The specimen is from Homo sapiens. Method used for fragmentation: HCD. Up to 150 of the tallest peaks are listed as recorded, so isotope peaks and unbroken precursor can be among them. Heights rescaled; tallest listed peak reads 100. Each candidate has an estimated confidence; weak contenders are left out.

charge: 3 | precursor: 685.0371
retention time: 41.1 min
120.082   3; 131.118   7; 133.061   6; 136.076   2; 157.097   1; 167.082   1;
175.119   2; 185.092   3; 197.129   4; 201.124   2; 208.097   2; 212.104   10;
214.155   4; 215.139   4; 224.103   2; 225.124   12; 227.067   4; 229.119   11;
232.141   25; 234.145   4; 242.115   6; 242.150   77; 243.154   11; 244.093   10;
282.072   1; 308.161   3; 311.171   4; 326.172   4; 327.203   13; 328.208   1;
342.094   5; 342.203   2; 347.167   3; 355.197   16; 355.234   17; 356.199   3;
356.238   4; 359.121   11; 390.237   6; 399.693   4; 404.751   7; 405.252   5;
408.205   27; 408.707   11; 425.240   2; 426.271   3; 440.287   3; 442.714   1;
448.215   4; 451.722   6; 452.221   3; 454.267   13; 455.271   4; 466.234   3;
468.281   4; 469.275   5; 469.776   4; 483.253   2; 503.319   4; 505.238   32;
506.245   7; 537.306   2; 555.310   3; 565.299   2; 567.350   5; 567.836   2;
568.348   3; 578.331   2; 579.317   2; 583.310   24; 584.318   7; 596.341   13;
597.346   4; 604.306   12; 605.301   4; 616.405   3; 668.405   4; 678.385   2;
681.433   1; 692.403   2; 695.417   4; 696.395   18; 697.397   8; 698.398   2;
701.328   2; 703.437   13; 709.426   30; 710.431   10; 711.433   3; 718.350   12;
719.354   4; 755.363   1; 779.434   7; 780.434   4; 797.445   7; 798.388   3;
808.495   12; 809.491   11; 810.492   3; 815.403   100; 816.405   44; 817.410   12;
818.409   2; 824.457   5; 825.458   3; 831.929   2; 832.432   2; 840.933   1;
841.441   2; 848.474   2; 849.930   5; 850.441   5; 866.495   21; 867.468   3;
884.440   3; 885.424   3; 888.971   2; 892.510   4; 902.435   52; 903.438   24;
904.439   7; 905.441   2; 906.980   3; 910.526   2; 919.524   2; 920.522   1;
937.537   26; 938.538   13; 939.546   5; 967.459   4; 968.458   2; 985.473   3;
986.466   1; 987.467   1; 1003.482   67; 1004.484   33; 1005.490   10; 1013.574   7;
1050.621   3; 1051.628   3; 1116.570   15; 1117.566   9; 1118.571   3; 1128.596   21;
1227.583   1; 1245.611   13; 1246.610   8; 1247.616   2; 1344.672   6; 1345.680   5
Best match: IQIPSGIVEITSPNVGTDGR, secure
PTMs: none
Calculated mass: 2052.0851 Da
Bonds covered: 16 of 19
Order not shown by the fragments: I1-Q2, P4-G6
Peak labels:
157.10  internal-VG
167.08  internal-PS-18
175.12  y1
185.09  internal-PS
197.13  internal-IT-18
201.12  internal-VE-28
212.10  internal-PN
214.16  a2
215.14  internal-IT
224.10  internal-PSG-18
225.12  b2-17
229.12  internal-VE
232.14  y2
242.12  internal-PSG
242.15  b2
243.15  b2 iso1
311.17  internal-PNV
342.20  internal-IVE
347.17  y3
355.20  internal-IPSG
355.23  b3
356.20  internal-IPSG iso1
356.24  b3 iso1
399.69  y8-17^2
408.21  y8^2
408.71  y8^2 iso1
442.71  y9-18^2
448.22  y4
451.72  y9^2
452.22  y9^2 iso1
454.27  internal-PSGIV
455.27  internal-PSGIV iso1
505.24  y5
506.25  y5 iso1
568.35  a6
578.33  b6-18
579.32  b6-17
583.31  internal-PSGIVE
584.32  internal-PSGIVE iso1
596.34  b6
597.35  b6 iso1
604.31  y6
681.43  a7
692.40  b7-17
701.33  y7-17
709.43  b7
710.43  b7 iso1
711.43  b7 iso2
718.35  y7
719.35  y7 iso1
808.50  b8
815.40  y8
816.41  y8 iso1
817.41  y8 iso2
818.41  y8 iso3
840.93  y17-18^2
841.44  y17-18^2 iso1
902.44  y9
903.44  y9 iso1
904.44  y9 iso2
905.44  y9 iso3
919.52  b9-18
920.52  b9-18 iso1
937.54  b9
938.54  b9 iso1
939.55  b9 iso2
985.47  y10-18
1003.48  y10
1004.48  y10 iso1
1005.49  y10 iso2
1050.62  b10
1051.63  b10 iso1
1116.57  y11
1117.57  y11 iso1
1118.57  y11 iso2
1245.61  y12
1246.61  y12 iso1
1247.62  y12 iso2
1344.67  y13
1345.68  y13 iso1